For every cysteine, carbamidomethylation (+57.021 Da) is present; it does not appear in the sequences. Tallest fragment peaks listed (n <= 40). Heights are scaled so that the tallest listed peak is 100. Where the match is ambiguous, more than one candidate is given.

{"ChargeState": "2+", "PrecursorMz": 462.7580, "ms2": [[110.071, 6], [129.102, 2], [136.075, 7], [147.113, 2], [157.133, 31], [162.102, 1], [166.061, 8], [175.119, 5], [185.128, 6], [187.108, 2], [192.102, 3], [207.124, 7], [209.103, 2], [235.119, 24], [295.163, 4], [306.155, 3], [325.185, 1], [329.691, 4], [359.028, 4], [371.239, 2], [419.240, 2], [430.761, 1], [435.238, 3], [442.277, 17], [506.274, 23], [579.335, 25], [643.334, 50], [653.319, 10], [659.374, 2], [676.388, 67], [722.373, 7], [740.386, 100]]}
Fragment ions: Imm-H = 110.07 | a2 = 157.13 | y1 = 175.12 | b2 = 185.13 | PH-28 internal = 207.12 | PH internal = 235.12 | y2 = 306.16 | b4 = 419.24 | IPHS internal = 435.24 | b5 = 506.27 | y5 = 643.33 | y6-18 = 722.37 | y6 = 740.39
Call: AIPHSIMR
Confidence: 0.99
Runners-up: none found
Monoisotopic mass: 923.5011 Da | Mass error: +0.4 ppm | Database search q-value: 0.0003 | Neutral mass: 923.501 Da | Cleavage: one end was not made by the enzyme

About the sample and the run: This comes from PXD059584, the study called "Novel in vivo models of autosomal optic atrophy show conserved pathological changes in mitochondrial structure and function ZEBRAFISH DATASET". The sample was sourced from Danio rerio. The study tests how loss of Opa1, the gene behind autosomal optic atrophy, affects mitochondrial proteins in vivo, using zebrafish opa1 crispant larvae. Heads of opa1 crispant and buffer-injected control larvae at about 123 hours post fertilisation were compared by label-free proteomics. Sample conditions: material: larval heads. Protease: trypsin. Measurements were performed with Q Exactive as the instrument. Fragment m/z values are singly charged equivalents where a charge could be assigned, and as recorded otherwise.